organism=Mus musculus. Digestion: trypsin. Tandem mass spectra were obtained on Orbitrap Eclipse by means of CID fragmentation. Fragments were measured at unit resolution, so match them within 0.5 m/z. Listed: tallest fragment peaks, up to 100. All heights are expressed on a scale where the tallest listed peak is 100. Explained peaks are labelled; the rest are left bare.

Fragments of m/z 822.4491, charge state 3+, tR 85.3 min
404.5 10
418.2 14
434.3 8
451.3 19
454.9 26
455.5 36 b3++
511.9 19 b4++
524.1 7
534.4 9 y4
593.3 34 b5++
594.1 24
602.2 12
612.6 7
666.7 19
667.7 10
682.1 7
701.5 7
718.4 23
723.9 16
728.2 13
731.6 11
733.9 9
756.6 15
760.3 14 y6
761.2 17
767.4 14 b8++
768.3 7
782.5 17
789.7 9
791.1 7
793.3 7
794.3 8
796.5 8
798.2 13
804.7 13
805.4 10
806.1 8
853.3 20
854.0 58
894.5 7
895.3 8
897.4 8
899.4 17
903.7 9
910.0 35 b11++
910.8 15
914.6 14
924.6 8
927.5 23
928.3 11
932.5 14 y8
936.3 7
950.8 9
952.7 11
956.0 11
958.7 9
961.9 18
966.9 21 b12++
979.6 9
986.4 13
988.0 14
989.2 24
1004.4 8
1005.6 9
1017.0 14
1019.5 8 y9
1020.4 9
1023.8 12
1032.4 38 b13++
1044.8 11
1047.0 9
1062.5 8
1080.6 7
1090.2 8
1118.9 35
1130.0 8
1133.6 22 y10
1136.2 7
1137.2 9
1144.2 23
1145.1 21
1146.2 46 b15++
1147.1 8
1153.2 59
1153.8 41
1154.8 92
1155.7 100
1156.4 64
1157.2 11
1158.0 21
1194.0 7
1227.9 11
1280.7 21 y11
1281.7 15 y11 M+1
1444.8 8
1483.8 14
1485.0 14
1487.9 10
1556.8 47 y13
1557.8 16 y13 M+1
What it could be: {"(tmtpro)-K(tmtpro)GDIYFNSGDLLMIDR": "99%"}
Elemental formula: C98[13C]14H179N23[15N]4O32S
Precursor mass error: -1.1 ppm
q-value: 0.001
Protein's organism: Mus musculus
Neutral mass: 2464.325 Da